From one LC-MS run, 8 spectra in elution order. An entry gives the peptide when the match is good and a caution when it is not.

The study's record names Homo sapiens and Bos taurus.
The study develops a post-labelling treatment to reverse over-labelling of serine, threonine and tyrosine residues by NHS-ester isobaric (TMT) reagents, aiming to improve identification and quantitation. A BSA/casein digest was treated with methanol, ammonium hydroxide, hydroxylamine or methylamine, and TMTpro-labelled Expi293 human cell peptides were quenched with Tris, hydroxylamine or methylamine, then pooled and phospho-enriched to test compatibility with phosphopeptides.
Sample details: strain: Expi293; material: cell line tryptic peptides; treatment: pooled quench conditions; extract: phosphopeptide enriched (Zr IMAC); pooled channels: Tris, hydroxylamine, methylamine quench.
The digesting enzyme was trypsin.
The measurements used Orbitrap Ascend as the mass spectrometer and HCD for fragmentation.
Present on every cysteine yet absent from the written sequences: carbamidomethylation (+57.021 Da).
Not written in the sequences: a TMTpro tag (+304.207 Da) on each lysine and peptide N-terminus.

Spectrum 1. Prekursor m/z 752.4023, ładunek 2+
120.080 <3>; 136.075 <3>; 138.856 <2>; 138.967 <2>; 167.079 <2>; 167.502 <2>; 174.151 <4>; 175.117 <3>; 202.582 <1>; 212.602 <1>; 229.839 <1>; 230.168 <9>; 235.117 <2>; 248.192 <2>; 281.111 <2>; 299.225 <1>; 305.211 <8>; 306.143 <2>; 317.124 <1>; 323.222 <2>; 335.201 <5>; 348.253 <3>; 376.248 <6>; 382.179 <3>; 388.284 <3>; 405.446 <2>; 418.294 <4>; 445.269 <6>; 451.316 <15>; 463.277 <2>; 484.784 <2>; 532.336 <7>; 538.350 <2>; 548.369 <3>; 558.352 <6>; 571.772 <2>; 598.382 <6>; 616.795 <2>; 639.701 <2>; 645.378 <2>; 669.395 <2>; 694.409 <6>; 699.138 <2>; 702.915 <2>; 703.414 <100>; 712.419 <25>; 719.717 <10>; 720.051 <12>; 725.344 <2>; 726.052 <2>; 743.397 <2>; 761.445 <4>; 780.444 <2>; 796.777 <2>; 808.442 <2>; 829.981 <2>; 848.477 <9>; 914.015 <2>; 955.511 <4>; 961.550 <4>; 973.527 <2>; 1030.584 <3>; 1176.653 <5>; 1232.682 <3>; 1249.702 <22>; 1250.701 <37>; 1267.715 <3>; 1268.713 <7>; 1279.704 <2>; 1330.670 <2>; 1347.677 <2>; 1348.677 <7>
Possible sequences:
* AS(+79.97)ISYFK - secure
Elemental formula: C55[13C]14H109N10[15N]4O20P
Theoretical neutral mass: 1502.8031 Da
Precursor neutral mass: 1502.790 Da
Residues whose order the peaks leave open: none
Fragment matches: 703.414 p-H3PO4++ | 451.316 y1 | 848.477 y4 | 305.211 cleaved tag | 376.248 b1 | 445.269 b2-H3PO4 | 558.352 b3-H3PO4 | 598.382 y2 | 761.445 y3 | 961.550 y5 | 955.511 b6-H3PO4 | 1030.584 y6-H3PO4 | 120.080 immonium F | 136.075 immonium Y | 348.253 a1 | 743.397 p-H2O++ | 645.378 b4-H3PO4 | 808.442 b5-H3PO4 | 725.344 b4-H2O

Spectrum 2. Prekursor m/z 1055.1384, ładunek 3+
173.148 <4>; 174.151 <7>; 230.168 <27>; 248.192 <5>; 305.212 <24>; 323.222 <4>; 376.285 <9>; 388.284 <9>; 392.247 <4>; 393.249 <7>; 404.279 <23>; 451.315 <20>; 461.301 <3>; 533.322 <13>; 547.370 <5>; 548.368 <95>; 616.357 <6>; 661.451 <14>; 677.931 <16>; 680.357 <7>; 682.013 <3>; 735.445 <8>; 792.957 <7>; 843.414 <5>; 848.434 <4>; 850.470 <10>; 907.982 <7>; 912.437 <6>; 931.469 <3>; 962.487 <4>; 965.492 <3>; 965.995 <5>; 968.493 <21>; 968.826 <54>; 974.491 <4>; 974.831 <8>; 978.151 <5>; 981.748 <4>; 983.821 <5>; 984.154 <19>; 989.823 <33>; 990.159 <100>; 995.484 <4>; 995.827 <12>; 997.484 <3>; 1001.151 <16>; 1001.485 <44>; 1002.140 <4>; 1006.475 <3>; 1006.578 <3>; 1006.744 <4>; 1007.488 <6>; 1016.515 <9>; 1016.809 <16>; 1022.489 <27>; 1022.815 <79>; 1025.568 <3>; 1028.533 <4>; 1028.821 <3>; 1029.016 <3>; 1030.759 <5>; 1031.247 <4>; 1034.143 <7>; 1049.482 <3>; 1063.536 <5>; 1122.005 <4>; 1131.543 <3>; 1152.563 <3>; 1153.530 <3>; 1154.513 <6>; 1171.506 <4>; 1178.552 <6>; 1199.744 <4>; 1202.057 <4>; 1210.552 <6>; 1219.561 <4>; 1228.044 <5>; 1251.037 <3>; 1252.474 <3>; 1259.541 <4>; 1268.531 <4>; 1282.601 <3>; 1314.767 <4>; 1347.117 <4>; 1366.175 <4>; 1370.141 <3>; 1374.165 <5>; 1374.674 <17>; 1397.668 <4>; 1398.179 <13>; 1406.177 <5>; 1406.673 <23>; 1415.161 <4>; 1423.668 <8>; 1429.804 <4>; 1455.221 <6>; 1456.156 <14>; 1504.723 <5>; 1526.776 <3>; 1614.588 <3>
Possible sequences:
* VEM(+15.99)YS(+79.97)GS(+79.97)DDDDDFNKLPK - secure
Elemental formula: C112[13C]21H208N24[15N]6O51P2S
Theoretical neutral mass: 3162.4327 Da
From protein: Eukaryotic translation initiation factor 5B (EIF5B, O60841)
Position in protein: 131-148
Taxon: Homo sapiens
Precursor neutral mass: 3162.393 Da
Residues whose order the peaks leave open: S5-S7, F13-K15
Fragment matches: 548.368 y2 | 1022.815 p-H3PO4+++ isotope | 1022.489 p-H3PO4+++ | 305.212 cleaved tag | 404.279 b1 | 451.315 y1 | 677.931 y6++ | 661.451 y3 | 533.322 b2 | 850.470 y9++ | 376.285 a1 | 735.445 y7++ | 680.357 b3 | 907.982 y10++ | 792.957 y8++ | 912.437 b5-H3PO4 | 616.357 b3-CH4SO | 965.995 y11++ isotope | 843.414 b4 | 1259.541 b16-H3PO4++ | 965.492 y11++

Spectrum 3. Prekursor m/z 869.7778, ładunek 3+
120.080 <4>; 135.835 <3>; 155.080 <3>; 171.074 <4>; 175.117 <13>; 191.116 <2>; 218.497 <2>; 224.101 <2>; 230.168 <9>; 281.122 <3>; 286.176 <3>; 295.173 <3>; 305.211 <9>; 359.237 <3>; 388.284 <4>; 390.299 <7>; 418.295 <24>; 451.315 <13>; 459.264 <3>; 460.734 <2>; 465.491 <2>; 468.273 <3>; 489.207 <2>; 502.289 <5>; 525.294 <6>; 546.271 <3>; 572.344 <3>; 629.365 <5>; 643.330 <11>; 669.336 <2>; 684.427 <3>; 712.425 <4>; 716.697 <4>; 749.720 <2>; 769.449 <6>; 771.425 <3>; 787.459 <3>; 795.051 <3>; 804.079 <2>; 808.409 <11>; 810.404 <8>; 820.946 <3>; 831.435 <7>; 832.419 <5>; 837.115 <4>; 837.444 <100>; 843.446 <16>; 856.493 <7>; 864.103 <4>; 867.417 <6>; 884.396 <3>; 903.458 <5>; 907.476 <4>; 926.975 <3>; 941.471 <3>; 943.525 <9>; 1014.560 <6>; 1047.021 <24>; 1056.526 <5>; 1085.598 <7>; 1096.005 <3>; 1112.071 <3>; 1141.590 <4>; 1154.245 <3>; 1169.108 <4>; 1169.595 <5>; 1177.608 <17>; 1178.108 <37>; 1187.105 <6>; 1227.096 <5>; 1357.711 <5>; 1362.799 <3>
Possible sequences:
* GAS(+79.97)PLGPGSAAGSGAAASGGLGLGLGGR - probable
Elemental formula: C100[13C]7H181N32[15N]2O39P
Theoretical neutral mass: 2606.3138 Da
Precursor neutral mass: 2606.312 Da
Residues whose order the peaks leave open: G1-L5, P7-A11, G12-A15, G19-L21, G24-G27
Fragment matches: 175.117 y1 | 943.525 y11 | 305.211 cleaved tag | 810.404 b5 | 1085.598 y13 | 856.493 y10 | 867.417 b6 | 1014.560 y12 | 769.449 b6-H3PO4 | 1357.711 y17 | 629.365 y7 | 502.289 b3-H3PO4 | 712.425 b5-H3PO4 | 837.115 p-H3PO4+++ | 864.103 p-NH3+++ | 459.264 y5 | 572.344 y6

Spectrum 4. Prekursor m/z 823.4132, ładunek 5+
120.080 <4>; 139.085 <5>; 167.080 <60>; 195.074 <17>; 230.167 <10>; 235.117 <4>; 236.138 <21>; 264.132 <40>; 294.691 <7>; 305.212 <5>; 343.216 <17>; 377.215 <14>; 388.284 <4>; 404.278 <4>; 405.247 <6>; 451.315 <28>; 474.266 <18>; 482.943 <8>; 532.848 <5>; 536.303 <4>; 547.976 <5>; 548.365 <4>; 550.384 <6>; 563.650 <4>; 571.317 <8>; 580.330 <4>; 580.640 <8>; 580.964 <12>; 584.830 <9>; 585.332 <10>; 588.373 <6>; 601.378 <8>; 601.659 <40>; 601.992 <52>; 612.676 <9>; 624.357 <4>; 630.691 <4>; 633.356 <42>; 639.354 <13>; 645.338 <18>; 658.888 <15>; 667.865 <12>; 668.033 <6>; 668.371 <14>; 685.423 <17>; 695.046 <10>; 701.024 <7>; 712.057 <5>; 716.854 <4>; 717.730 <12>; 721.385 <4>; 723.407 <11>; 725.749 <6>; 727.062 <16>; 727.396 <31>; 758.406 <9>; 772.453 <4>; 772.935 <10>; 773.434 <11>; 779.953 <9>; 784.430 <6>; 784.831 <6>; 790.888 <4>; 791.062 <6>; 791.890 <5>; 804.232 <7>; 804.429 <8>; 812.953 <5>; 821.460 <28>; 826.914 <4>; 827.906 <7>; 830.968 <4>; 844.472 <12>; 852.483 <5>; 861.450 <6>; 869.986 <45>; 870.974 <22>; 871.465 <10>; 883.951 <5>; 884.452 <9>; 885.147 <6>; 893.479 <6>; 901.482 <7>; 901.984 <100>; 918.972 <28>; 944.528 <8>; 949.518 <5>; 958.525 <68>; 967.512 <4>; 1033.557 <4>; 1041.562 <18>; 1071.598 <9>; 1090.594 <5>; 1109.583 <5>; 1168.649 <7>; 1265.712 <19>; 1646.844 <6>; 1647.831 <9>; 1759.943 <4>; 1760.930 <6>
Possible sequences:
* VKEVHDELEDLPS(+79.97)PPPPLS(+79.97)PPPTTSPHK - probable
Elemental formula: C161[13C]21H291N37[15N]6O59P2
Theoretical neutral mass: 4112.1094 Da
Precursor neutral mass: 4112.030 Da
Residues whose order the peaks leave open: K2-V4, P12-S13, P16-L18, P22-T24
Fragment matches: 901.984 b10++ | 958.525 b11++ | 601.992 b10+++ isotope | 869.986 y14-H3PO4++ | 633.356 y9++ | 601.659 b10+++ | 821.460 y13-H3PO4++ | 451.315 y1 | 918.972 y14++ | 1265.712 y9 | 645.338 y15+++ | 1041.562 b13-H3PO4++ | 685.423 y3 | 343.216 y3++ | 658.888 b6++ | 668.371 y10-H3PO4++ isotope | 639.354 b11+++ | 667.865 y10-H3PO4++ | 844.472 b9++ | 773.434 y12-H3PO4++ isotope | 723.407 b7++ | 585.332 y8++ isotope | 772.935 y12-H3PO4++ | 584.830 y8++ | 1071.598 y7 | 779.953 b8++ | 580.640 y13+++ | 601.378 b5++ | 1168.649 y8 | 294.691 y2++ | 405.247 int. PPPL | 893.479 b10-NH3++ | 861.450 y13-H2O++ | 588.373 y2 | 532.848 b4++ | 305.212 cleaved tag | 949.518 b11-H2O++ | 404.278 b1 | 624.357 y9-H2O++ | 536.303 y7++ | 772.453 y4 | 716.854 y10++ | 235.117 int. PH

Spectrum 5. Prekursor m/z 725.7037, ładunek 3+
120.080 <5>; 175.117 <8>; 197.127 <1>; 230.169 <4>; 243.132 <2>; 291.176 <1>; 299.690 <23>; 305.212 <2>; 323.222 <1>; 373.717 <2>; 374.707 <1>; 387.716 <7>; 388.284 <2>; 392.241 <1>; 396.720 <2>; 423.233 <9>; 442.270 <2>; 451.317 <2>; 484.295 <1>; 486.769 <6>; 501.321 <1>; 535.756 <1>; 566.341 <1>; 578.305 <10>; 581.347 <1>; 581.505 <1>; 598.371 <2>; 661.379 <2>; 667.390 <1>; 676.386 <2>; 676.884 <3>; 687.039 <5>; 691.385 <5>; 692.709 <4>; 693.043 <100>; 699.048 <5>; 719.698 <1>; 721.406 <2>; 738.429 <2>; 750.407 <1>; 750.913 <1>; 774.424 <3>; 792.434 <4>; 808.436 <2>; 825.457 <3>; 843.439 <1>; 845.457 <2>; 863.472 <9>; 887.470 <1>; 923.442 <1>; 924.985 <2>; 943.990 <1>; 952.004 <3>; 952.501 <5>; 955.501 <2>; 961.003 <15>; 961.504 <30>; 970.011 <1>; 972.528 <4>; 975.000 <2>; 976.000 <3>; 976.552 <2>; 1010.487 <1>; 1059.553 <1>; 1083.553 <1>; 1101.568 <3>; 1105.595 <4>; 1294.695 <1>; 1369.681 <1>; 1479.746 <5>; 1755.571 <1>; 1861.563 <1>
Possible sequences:
* SGELTALEFSAS(+79.97)PGLRR - probable
Elemental formula: C85[13C]7H153N24[15N]2O32P
Theoretical neutral mass: 2174.1057 Da
From protein: Rho guanine nucleotide exchange factor 5 (ARHGEF5, Q12774)
Position in protein: 1394-1410
Taxon: Homo sapiens
Precursor neutral mass: 2174.089 Da
Residues whose order the peaks leave open: G2-E3, S10-S12, G14-R16
Fragment matches: 693.043 p-H3PO4+++ | 299.690 y5++ | 578.305 b3 | 863.472 b6 | 175.117 y1 | 486.769 y9-H3PO4++ | 120.080 immonium F | 952.501 b16-H3PO4++ isotope | 1479.746 b12-H3PO4 | 691.385 b4 | 792.434 b5 | 1105.595 b8 | 972.528 y9-H3PO4 | 774.424 b5-H2O | 952.004 b16-H3PO4++ | 1101.568 y10-H3PO4 | 825.457 y8-H3PO4 | 243.132 int. EL | 305.212 cleaved tag | 738.429 y7-H3PO4 | 598.371 y5 | 845.457 b6-H2O | 976.552 b7 | 501.321 y4 | 535.756 y9++ | 750.913 y14-H3PO4++ isotope | 392.241 b1 | 719.698 p-H2O+++ | 291.176 y5-NH3++ | 750.407 y14-H3PO4++ | 484.295 y4-NH3 | 581.347 y5-NH3 | 923.442 y8 | 667.390 y6-H3PO4 | 843.439 y16-H3PO4++

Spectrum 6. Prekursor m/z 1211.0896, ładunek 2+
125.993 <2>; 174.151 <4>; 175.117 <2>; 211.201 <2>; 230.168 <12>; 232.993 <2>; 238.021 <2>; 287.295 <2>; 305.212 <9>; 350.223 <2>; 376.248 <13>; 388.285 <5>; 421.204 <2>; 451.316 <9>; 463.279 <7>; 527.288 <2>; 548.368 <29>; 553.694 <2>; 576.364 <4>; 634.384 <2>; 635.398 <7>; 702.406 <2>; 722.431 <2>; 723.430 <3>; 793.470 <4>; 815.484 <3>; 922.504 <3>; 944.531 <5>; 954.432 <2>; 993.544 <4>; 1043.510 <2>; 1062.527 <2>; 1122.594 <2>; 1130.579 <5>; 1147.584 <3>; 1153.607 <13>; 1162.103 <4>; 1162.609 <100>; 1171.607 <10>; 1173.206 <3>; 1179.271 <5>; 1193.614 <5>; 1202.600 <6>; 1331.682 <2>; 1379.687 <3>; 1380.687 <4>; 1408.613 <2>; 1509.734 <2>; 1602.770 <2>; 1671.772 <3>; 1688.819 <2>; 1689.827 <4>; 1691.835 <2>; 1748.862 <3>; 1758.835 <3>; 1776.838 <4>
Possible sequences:
* ASLGS(+79.97)LEGEAEAEASSPK - secure
Elemental formula: C87[13C]14H168N21[15N]4O40P
Theoretical neutral mass: 2420.1969 Da
From protein: Neuroblast differentiation-associated protein AHNAK (AHNAK, Q09666)
Position in protein: 5748-5765
Taxon: Homo sapiens
Precursor neutral mass: 2420.165 Da
Residues whose order the peaks leave open: G4-E7, G8-E9
Fragment matches: 548.368 y2 | 376.248 b1 | 451.316 y1 | 305.212 cleaved tag | 463.279 b2 | 635.398 y3 | 944.531 b7-H3PO4 | 1130.579 b9-H3PO4 | 1193.614 y9 | 1380.687 y11 isotope | 576.364 b3 | 793.470 y5 | 1162.103 p-H3PO4++ | 993.544 y7 | 1689.827 b15-H3PO4 isotope | 922.504 y6 | 815.484 b6-H3PO4 | 1379.687 y11 | 1122.594 y8 | 722.431 y4 | 702.406 b5-H3PO4 | 1688.819 b15-H3PO4

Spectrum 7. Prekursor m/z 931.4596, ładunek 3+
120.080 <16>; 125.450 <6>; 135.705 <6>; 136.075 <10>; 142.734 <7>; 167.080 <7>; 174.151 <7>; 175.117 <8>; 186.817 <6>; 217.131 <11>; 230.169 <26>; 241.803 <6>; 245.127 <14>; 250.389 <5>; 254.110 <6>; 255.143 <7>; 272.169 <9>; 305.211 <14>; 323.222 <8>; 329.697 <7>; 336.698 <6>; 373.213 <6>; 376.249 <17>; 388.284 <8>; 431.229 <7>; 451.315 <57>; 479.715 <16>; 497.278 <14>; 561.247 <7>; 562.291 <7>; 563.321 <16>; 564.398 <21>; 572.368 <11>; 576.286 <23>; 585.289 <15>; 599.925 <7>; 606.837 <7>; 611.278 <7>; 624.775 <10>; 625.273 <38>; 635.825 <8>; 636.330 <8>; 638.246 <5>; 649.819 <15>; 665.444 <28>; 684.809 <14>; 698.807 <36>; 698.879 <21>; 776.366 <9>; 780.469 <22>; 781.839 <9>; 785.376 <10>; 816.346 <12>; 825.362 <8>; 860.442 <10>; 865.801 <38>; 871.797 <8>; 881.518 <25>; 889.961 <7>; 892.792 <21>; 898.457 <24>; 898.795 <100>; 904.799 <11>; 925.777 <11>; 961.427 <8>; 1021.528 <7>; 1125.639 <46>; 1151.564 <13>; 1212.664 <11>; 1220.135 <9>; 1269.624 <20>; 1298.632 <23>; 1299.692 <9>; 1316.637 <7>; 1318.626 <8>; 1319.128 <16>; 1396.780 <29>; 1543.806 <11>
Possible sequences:
* QRS(+79.97)SDYQFPSSPFTDTLK - favoured
* QRSS(+79.97)DYQFPSSPFTDTLK - outside chance
From protein: Protein TASOR (TASOR, Q9UK61)
Position in protein: 969-986
Taxon: Homo sapiens
Precursor neutral mass: 2791.357 Da
Fragment matches, assuming the first: 898.795 p-H3PO4+++ | 451.315 y1 | 1125.639 y7 | 625.273 b7++ | 698.807 b8++ | 665.444 y3 | 881.518 y5 | 1298.632 b8-H3PO4 | 576.286 b7-H3PO4++ | 780.469 y4 | 698.879 y10++ | 564.398 y2 | 563.321 y7++ | 479.715 b5++ | 120.080 immonium F | 649.819 b8-H3PO4++ | 305.211 cleaved tag | 245.127 int. FP | 1151.564 b7-H3PO4 | 1212.664 y8 | 217.131 int. FP-CO | 925.777 p-NH3+++ | 1543.806 y11 | 785.376 b11-H3PO4++ | 860.442 b5-H3PO4 | 136.075 immonium Y | 781.839 b10-H2O++ | 1299.692 y9 | 825.362 b11-H2O++ | 329.697 b3-H3PO4++ | 561.247 b6++ | 606.837 y8++ | 373.213 b4-H3PO4++

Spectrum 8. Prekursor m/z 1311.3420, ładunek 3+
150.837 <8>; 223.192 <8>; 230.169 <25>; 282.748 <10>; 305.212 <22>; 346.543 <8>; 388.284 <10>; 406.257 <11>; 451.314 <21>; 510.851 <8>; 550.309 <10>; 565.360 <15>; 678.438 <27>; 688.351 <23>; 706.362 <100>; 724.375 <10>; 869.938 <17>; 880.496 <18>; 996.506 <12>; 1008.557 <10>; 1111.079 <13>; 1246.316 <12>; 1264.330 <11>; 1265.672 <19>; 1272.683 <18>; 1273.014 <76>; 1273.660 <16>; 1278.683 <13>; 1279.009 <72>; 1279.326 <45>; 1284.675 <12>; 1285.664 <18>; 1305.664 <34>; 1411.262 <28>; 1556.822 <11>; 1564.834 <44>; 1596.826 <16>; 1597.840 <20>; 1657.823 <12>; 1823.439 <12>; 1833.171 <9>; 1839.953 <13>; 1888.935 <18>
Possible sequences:
* TGSSS(+79.97)PPGGPPKPGSQLDSMLGSLQSDLNK - favoured
* TGSS(+79.97)SPPGGPPKPGSQLDSMLGSLQSDLNK - outside chance
Precursor neutral mass: 3931.004 Da
Fragment matches, assuming the first: 706.362 b5-H3PO4 | 1564.834 y25++ | 1305.664 p-NH3+++ | 678.438 y3 | 305.212 cleaved tag | 451.314 y1 | 1597.840 y12 isotope | 1265.672 y9 | 880.496 y5 | 869.938 b12++ | 1596.826 y12 | 565.360 y2 | 1278.683 p-H3PO4+++ | 1111.079 b17++ | 406.257 b1 | 1008.557 y6 | 550.309 b3